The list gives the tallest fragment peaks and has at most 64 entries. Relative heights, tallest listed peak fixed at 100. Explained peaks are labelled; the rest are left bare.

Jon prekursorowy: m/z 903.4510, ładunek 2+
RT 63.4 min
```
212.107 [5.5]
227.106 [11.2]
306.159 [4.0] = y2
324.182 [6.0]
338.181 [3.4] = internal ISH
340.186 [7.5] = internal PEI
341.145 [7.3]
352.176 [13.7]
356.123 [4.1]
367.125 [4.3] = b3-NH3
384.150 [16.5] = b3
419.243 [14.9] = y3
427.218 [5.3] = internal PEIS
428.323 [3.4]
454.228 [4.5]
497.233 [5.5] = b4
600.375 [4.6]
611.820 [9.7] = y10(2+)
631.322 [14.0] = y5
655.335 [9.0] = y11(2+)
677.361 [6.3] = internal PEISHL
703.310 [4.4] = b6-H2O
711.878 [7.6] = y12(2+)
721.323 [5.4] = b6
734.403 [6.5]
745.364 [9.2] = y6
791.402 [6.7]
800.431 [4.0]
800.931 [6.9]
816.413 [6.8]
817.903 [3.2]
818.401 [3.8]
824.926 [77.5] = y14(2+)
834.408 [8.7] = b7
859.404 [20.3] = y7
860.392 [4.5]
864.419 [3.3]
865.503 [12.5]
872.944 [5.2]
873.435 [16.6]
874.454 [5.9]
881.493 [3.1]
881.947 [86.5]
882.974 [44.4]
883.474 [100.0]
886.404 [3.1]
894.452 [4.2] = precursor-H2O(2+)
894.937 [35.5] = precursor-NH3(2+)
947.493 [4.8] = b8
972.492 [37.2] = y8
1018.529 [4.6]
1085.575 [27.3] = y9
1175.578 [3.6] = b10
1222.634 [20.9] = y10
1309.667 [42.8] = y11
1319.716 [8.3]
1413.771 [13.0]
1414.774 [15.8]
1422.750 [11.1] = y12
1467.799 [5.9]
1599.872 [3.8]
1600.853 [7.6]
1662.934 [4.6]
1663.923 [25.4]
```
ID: (carb)-NPEISHLLNNPDIMR
Reliability: almost certain
Molecular formula: C76H124N24O25S
Calculated mass: 1804.8890 Da
Share of listed intensity explained: 47%
Cleavages seen: 11 of 14
From protein: Ubiquilin-2 (UBQLN2, Q9UHD9)
Neutral mass: 1804.887 Da

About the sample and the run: The origin of the sample is Homo sapiens. Sample details: strain: BT-474; material: cultured breast cancer cells; extract: full proteome, hydrophilic strong anion exchange fractionation; fraction: 9. The protease used was trypsin. Dissociation method: HCD.